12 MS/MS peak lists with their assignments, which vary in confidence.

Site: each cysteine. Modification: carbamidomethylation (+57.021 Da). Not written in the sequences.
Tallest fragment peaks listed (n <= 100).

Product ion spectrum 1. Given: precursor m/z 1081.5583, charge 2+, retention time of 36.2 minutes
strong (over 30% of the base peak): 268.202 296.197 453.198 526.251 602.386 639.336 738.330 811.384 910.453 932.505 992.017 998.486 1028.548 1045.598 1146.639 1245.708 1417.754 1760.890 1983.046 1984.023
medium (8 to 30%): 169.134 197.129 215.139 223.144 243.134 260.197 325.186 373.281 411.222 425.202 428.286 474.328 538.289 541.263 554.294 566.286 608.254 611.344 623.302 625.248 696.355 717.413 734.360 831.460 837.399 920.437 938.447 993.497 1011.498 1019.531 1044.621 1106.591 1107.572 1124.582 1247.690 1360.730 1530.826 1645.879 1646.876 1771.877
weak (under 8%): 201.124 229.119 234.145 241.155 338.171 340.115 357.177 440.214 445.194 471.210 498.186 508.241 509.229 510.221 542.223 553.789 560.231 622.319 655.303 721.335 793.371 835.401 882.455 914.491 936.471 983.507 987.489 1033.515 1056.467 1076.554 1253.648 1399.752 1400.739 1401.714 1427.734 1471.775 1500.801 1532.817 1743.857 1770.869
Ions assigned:
1417.754,y14+
1146.639,y11+
932.505,y9+
1760.890,y17+
602.386,y6+
1045.598,y10+
1245.708,y12+
1360.730,y13+
831.460,y8+
260.197,y2+
1530.826,y15+
474.328,y4+
717.413,y7+
373.281,y3+
1646.876,y16+ iso1
1645.879,y16+
914.491,y9-H2O+
1400.739,y14-NH3+
1743.857,y17-NH3+
1399.752,y14-H2O+
Likeliest peptide: (ac)-M(ox)LVDDIGDVTITNDGATILK (90%)
Theoretical neutral mass: 2161.0824 Da
Cleavages seen: 15 of 19
Species: Homo sapiens

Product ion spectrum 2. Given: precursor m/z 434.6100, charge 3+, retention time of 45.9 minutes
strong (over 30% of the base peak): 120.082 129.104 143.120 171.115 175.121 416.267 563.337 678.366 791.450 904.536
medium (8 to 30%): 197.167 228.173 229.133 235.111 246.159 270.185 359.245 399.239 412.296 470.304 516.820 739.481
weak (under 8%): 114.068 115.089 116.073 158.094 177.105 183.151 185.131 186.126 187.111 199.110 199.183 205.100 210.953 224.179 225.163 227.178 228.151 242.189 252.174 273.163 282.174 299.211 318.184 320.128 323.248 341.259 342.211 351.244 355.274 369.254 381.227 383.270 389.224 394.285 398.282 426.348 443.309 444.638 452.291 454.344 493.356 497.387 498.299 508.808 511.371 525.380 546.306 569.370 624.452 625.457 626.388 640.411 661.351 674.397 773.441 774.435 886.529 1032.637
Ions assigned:
416.267,y4+
563.337,y5+
120.082,imm. F
143.120,GL-CO internal
791.450,y7+
904.536,y8+
678.366,y6+
171.115,GL internal
175.121,y1+
246.159,y2+
359.245,y3+
229.133,y2-NH3+
516.820,y9++
470.304,KLID internal
399.239,y4-NH3+
1032.637,y9+
158.094,y1-NH3+
546.306,y5-NH3+
773.441,y7-H2O+
355.274,IKL internal
886.529,y8-H2O+
205.100,FG internal
242.189,IK internal
320.128,DFG internal
199.183,LI-CO internal
318.184,FGL internal
227.178,LI internal
282.174,y5++
389.224,FGLA internal
185.131,LA internal
177.105,FG-CO internal
Likeliest peptide: RIKLIDFGLAR (99%)
Theoretical neutral mass: 1300.7979 Da
Cleavages seen: 9 of 10
Species: Homo sapiens

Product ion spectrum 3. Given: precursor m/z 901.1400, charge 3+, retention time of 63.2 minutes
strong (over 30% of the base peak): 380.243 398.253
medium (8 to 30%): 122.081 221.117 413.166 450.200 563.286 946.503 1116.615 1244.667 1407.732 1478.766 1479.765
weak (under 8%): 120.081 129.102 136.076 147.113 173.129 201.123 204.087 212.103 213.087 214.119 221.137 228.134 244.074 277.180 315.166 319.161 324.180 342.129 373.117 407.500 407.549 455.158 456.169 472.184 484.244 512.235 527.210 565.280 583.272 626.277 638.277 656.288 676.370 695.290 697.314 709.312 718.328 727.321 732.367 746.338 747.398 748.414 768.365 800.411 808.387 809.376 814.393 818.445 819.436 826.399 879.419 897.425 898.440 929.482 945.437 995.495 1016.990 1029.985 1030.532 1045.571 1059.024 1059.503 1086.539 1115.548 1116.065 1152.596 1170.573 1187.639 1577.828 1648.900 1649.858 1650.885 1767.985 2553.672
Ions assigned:
1244.667,y13+
1479.765,y15+ iso1
1407.732,y14+
1478.766,y15+
413.166,PDEA internal
563.286,y5+
1116.615,y11+
450.200,y4+
946.503,y9+
818.445,y8+
1045.571,y10+
1577.828,y16+
342.129,PDE internal
512.235,PDEAV internal
319.161,y3+
583.272,PDEAVA internal
1187.639,y12+
136.076,imm. Y
995.495,y20++
315.166,SIN internal
676.370,y6+
929.482,y9-NH3+
456.169,NPDE internal
147.113,y1+
129.102,y1-H2O+
Likeliest peptide: (ac)-LNKSINPDEAVAYGAAVQAAILMGDK (85%)
Theoretical neutral mass: 2700.3793 Da
Cleavages seen: 15 of 25

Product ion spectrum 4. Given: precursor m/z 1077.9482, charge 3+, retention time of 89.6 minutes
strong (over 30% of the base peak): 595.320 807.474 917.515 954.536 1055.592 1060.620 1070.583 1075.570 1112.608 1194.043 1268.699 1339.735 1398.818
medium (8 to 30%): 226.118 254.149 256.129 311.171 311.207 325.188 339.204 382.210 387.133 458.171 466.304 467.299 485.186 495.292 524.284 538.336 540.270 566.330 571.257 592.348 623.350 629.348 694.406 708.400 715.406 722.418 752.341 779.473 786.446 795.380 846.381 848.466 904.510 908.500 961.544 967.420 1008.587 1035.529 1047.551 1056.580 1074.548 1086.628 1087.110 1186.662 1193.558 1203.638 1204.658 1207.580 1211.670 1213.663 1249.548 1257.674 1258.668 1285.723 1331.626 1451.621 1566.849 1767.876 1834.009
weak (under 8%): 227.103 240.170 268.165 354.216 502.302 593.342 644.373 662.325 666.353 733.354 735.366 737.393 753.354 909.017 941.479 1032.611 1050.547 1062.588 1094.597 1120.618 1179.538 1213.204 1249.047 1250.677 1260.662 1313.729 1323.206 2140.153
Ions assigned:
1112.608,y14+
807.474,b10+
954.536,y12+
1060.620,b13+
1268.699,y16+
1398.818,b17+
917.515,y23++
1339.735,y17+
1055.592,y13+
495.292,PGIGGI internal
1086.628,y27++
1834.009,y23+
1211.670,y15+
1566.849,y20+
226.118,PGA internal
382.210,PGIGG internal
961.544,b12+
339.204,PGAI internal
708.400,b9+
904.510,b11+
908.500,y23-H2O++
1285.723,b16+
1204.658,y30-NH3++
325.188,AGVP internal
254.149,PGV internal
786.446,y10+
715.406,y9+
256.129,GTP internal
311.171,PGVG internal
466.304,b5+
502.302,y6+
1094.597,y14-H2O+
909.017,y23-NH3++
644.373,y8+
1250.677,y16-H2O+
1213.204,y30++
268.165,LPG internal
Likeliest peptide: VLPGVGGAGVPGVPGAIPGIGGIAGVGTPAAAAAAAAAAK (90%)
Theoretical neutral mass: 3230.8139 Da
Cleavages seen: 19 of 39
Species: Homo sapiens

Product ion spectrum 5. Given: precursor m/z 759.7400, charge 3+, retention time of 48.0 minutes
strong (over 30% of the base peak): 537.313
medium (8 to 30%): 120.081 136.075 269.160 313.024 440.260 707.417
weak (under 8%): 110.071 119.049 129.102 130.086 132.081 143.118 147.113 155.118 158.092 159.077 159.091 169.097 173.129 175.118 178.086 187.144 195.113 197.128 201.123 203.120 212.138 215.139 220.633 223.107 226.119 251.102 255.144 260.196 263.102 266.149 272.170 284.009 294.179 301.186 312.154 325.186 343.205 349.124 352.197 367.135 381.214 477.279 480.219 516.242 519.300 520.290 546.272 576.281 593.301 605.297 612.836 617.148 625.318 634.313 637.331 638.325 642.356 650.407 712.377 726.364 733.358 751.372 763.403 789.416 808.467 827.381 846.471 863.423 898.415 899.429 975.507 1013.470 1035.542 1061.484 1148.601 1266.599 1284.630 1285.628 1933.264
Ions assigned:
537.313,y5+
269.160,y5++
440.260,y4+
707.417,y7+
120.081,imm. F
175.118,y1+
272.170,y2+
220.633,y4++
520.290,y5-NH3+
110.071,imm. H
263.102,FD internal
255.144,y2-NH3+
808.467,y8+
215.139,b2+
266.149,PPA internal
343.205,y3+
197.128,b2-H2O+
158.092,y1-NH3+
195.113,PP internal
159.077,GT internal
169.097,PA internal
187.144,a2+
Likeliest peptide: LTKDN(deam)HLLGTFDLTGIPPAPR (80%); LTKDNHLLGTFDLTGIPPAPR selected as M+1 (5%)
The extra dalton could be deamidation or an isotope peak.
Species: Homo sapiens

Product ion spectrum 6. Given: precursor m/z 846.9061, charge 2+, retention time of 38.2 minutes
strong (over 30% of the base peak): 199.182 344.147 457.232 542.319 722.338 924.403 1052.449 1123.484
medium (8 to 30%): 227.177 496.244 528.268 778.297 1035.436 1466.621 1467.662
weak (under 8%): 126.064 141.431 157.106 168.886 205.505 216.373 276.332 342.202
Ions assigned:
722.338,y6+
1123.484,y10+
457.232,b4+
924.403,y8+
1052.449,y9+
344.147,LDD internal
199.182,a2+
1035.436,y9-NH3+
1466.621,y13+
496.244,y4+
227.177,b2+
342.202,b3+
Likeliest peptide: LLDDLAQSDPEGYEK (99%)
Theoretical neutral mass: 1691.7890 Da
Cleavages seen: 8 of 14
Species: Homo sapiens

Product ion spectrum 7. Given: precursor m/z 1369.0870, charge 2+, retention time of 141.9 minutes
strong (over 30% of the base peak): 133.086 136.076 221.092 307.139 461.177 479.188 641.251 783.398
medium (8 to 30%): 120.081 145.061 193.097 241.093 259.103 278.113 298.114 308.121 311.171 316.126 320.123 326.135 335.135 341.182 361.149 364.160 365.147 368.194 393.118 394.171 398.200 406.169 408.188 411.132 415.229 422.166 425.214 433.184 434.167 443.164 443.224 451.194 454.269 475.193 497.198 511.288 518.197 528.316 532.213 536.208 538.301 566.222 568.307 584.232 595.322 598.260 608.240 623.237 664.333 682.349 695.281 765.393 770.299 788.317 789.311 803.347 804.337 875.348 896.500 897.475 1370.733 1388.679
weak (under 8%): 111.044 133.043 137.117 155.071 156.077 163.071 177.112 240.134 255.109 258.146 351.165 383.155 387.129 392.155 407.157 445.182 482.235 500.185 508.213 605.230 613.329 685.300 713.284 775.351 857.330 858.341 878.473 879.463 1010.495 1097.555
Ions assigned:
136.076,imm. Y
479.188,y6-H2O+
641.251,y8+
221.092,GY internal
783.398,b10-H2O+
623.237,y8-H2O+
335.135,GGGY internal
788.317,y9+
422.166,y5-H2O+
425.214,b6-H2O+
193.097,GY-CO internal
497.198,y6+
595.322,b8-H2O+
145.061,y2-H2O+
326.135,y3+
278.113,GGY internal
538.301,b7-H2O+
875.348,y10+
120.081,imm. F
443.224,b6+
308.121,y3-H2O+
259.103,GSGG internal
368.194,b5-H2O+
566.222,y7-H2O+
365.147,y4-H2O+
682.349,b9-H2O+
415.229,a6+
584.232,y7+
311.171,b4-H2O+
411.132,SCY internal
163.071,y2+
133.043,imm. C(cam)
240.134,b3-H2O+
1097.555,b14-H2O+
613.329,b8+
383.155,y4+
258.146,b3+
Likeliest peptide: LGSAGGLGSTLGGSSYSSCYSFGSGGGYGS (90%)
Theoretical neutral mass: 2736.1610 Da
Cleavages seen: 11 of 29
Species: Homo sapiens

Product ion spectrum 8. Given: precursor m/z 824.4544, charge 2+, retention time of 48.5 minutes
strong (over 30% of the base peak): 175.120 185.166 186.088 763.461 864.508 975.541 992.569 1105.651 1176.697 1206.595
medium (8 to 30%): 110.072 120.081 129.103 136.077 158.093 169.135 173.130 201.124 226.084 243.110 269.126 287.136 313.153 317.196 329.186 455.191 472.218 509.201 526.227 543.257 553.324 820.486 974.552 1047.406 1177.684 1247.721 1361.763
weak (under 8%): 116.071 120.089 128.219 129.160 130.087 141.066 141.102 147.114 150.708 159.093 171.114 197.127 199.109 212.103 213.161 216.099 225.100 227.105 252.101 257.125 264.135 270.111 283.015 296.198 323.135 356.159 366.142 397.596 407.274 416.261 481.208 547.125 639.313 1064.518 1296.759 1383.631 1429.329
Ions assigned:
763.461,y7+
1105.651,y10+
992.569,y9+
864.508,y8+
1176.697,y11+
975.541,y9-NH3+
175.120,y1+
186.088,b2+
472.218,b5+
287.136,b3+
158.093,a2+
110.072,imm. H
1361.763,y13+
526.227,b6-NH3+
553.324,y5+
317.196,y3+
269.126,b3-H2O+
1247.721,y12+
974.552,y9-H2O+
543.257,b6+
455.191,b5-NH3+
639.313,b7-NH3+
416.261,y4+
270.111,b3-NH3+
216.099,TN internal
199.109,TP internal
171.114,VA internal
257.125,NAA internal
Likeliest peptide: NATNAALQTPLHVAAR (99%)
Theoretical neutral mass: 1646.8853 Da
Cleavages seen: 12 of 15
Species: Homo sapiens

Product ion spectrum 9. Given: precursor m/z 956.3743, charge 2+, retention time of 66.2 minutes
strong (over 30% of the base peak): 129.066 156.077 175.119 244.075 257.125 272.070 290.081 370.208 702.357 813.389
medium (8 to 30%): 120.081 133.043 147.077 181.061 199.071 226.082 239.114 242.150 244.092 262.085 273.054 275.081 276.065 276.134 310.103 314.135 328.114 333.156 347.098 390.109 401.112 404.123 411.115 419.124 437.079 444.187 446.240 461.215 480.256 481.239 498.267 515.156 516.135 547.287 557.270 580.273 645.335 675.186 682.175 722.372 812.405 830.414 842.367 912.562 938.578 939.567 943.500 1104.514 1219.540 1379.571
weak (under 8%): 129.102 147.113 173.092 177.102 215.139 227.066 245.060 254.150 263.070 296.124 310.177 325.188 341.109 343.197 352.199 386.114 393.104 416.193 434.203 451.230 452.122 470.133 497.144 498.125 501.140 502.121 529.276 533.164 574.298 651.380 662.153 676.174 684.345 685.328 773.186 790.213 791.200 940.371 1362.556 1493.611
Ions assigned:
156.077,y1+
257.125,y2+
272.070,b2-H2O+
702.357,y6+
370.208,y3+
290.081,b2+
813.389,y7-H2O+
481.239,y4-NH3+
333.156,GFQ internal
401.112,b3-H2O+
498.267,y4+
239.114,y2-H2O+
515.156,b4-H2O+
226.082,EN-H2O internal
675.186,b5-H2O+
244.092,EN internal
645.335,y5+
262.085,a2+
480.256,y4-H2O+
1219.540,y10+
133.043,imm. C(cam)
1104.514,y9+
242.150,QL internal
404.123,CEN internal
390.109,NCD internal
275.081,NC internal
446.240,GFQL internal
120.081,imm. F
276.134,FQ internal
1379.571,y11+
276.065,CD internal
516.135,b4-NH3+
419.124,b3+
343.197,QLT internal
352.199,y3-H2O+
386.114,CEN-H2O internal
790.213,b6-H2O+
1493.611,y12+
684.345,y6-H2O+
676.174,b5-NH3+
533.164,b4+
791.200,b6-NH3+
685.328,y6-NH3+
1362.556,y11-NH3+
215.139,LT internal
325.188,QLT-H2O internal
Likeliest peptide: ECENCDCLQ(deam)GFQLTH (95%)
Theoretical neutral mass: 1910.7233 Da
Cleavages seen: 11 of 14
Species: Homo sapiens

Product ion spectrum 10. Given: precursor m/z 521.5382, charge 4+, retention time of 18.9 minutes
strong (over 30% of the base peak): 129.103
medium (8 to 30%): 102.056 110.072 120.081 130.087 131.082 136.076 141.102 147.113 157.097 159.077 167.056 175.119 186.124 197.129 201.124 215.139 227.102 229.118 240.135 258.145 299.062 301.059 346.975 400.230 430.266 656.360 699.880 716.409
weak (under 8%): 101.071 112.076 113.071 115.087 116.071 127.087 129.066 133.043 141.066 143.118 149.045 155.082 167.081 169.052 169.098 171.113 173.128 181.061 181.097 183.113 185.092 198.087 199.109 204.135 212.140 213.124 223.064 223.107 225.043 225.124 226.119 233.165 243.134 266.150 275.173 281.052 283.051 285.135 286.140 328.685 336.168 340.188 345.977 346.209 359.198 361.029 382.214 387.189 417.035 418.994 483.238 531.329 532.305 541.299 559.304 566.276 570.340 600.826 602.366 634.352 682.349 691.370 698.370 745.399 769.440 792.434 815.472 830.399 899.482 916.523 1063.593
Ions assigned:
110.072,imm. H
186.124,y2-H2O+
120.081,imm. F
159.077,b2+
240.135,b3-H2O+
131.082,y3++
258.145,b3+
102.056,imm. E
716.409,y8+
699.880,y14++
916.523,y10+
204.135,y2+
815.472,y9+
1063.593,y11+
792.434,y16++
531.329,y6+
141.066,b2-H2O+
600.826,y12++
602.366,y7+
286.140,GVE internal
387.189,b4+
691.370,y14-NH3++
336.168,PTH internal
899.482,y10-NH3+
532.305,y11++
483.238,PTHF internal
Likeliest peptide: TGVELGKPTHFTVNAKAAGKG (99%)
Theoretical neutral mass: 2082.1222 Da
Cleavages seen: 14 of 20
Species: Homo sapiens

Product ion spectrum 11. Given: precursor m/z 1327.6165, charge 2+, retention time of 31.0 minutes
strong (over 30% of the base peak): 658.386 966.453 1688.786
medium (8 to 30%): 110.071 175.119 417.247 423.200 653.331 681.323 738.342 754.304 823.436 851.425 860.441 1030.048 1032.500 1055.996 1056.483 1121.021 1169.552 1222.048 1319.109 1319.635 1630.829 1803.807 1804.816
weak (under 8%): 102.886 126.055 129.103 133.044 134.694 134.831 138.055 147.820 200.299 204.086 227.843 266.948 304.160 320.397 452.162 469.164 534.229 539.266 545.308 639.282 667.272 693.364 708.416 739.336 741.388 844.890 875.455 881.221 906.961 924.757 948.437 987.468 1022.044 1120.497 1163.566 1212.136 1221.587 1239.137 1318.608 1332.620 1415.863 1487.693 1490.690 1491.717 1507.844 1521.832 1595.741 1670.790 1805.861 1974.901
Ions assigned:
966.453,b9+
1688.786,y15+
658.386,y5+
860.441,y7+
851.425,b8+
1032.500,y9+
175.119,y1+
110.071,imm. H
738.342,b7+
1319.109,parent-NH3++
1804.816,y16+ iso1
1169.552,y10+
423.200,HGID internal
681.323,b6+
1055.996,y19++
1803.807,y16+
417.247,y3+
823.436,a8+
1332.620,y11+
987.468,y18++
1318.608,parent-H2O++
1221.587,b12+
844.890,y15++
1490.690,y13+
1670.790,y15-H2O+
545.308,y4+
1120.497,y20++
948.437,b9-H2O+
304.160,y2+
Likeliest peptide: VISDEHGIDPTGTYHGDSDLQLER (99%)
Theoretical neutral mass: 2653.2256 Da
Cleavages seen: 17 of 23

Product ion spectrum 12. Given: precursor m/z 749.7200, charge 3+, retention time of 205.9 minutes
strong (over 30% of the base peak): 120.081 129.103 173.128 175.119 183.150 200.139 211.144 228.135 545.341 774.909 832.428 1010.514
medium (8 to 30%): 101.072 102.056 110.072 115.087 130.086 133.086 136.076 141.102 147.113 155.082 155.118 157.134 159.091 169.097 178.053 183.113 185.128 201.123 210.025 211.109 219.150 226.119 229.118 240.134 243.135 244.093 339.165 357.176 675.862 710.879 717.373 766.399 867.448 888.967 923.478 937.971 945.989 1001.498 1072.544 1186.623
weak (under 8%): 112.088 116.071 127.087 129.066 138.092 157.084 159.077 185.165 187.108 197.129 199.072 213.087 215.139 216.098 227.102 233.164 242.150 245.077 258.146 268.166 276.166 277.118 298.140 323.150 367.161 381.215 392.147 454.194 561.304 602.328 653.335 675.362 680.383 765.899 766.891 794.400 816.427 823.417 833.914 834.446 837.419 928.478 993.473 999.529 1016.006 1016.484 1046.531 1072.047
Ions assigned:
200.139,a2+
120.081,imm. F
175.119,y1+
774.909,y14++
173.128,VT-CO internal
228.135,b2+
545.341,y5+
1010.514,y18++
832.428,y15++
102.056,imm. E
945.989,y17++
183.113,VT-H2O internal
201.123,VT internal
101.072,imm. Q
211.109,b2-NH3+
244.093,EN internal
888.967,y16++
766.399,y14-NH3++
357.176,b3+
710.879,y13++
1001.498,y18-H2O++
169.097,SV-H2O internal
229.118,LD internal
240.134,SVA-H2O internal
243.135,LE internal
339.165,b3-H2O+
999.529,y9-NH3+
187.108,SV internal
675.362,y12++
215.139,LE-CO internal
276.166,y2+
765.899,y14-H2O++
216.098,EN-CO internal
112.088,imm. R-NH3
258.146,SVA internal
794.400,b14++
928.478,y8-NH3+
454.194,b4-NH3+
823.417,y15-H2O++
Likeliest peptide: NLENLDQAFSVAERDLGVTR (99%)
Theoretical neutral mass: 2246.1291 Da
Cleavages seen: 11 of 19
Species: Homo sapiens

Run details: Species: Homo sapiens. Frag. method: HCD.